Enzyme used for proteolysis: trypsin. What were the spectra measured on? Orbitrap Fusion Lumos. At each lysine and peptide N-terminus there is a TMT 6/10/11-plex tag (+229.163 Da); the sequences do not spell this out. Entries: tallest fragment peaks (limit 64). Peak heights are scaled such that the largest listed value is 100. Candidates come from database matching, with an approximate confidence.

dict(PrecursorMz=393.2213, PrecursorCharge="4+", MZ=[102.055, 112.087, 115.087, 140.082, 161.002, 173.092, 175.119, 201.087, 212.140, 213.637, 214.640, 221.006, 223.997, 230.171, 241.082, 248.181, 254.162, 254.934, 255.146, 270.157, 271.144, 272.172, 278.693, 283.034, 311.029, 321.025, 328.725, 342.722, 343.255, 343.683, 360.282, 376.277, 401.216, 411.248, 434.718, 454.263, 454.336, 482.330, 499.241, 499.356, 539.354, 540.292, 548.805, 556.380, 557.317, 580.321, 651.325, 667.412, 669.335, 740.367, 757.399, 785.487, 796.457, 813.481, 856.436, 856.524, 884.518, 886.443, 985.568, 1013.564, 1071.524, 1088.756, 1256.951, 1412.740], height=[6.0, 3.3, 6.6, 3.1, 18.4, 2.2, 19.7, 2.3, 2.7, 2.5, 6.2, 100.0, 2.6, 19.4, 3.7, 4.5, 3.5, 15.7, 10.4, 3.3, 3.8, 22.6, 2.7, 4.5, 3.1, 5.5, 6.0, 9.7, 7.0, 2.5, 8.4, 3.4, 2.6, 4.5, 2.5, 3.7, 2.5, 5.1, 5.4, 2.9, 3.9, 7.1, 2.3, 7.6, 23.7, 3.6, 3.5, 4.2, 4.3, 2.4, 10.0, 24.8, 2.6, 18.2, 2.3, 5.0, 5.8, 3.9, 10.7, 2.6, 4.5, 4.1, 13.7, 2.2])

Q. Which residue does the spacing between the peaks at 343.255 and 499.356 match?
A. With a residue mass of 156.101, arginine (R) matches the gap of 156.101.

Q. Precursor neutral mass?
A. The value is 1568.856 Da, the product of (m/z − 1.00728) and 4.

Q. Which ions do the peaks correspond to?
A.
mz,ion
175.119,y1 +R
272.172,y2 +P
214.640,y3 2+ +R
557.317,y4 +E
343.683,y5 2+ +E
757.399,y6 +A
886.443,y7 +E
1071.524,y9 +GQ
343.255,b1 +L
499.356,b2 +R
556.380,b3 +G
278.693,b3 2+
342.722,b4 2+ +Q
813.481,b5 +E
884.518,b6 +A
1013.564,b7 +E
254.162,y2-H2O
255.146,y2-NH3
411.248,y3-NH3
540.292,y4-NH3
270.157,y4-H2O 2+
669.335,y5-NH3
740.367,y6-NH3
434.718,y7-H2O 2+
499.241,y8-NH3 2+
482.330,b2-NH3
539.354,b3-NH3
667.412,b4-NH3
796.457,b5-NH3
785.487,a5
856.524,a6
985.568,a7
102.055,imm. E
112.087,imm. R-NH3
230.171,tag ion

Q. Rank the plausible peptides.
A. LRGQEAEERPR
Conf.: 99%
Also possible: nothing close

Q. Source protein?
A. thioredoxin-dependent peroxiredoxin (PRDX4, A0A8C0TRA3), residues 36 to 46.

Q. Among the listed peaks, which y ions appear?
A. y1, y2, y3, y4, y5, y6, y7 and y9.

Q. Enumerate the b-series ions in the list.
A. b1, b2, b3, b4, b5, b6 and b7.

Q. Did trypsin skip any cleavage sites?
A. Yes: after R2 (1 in all).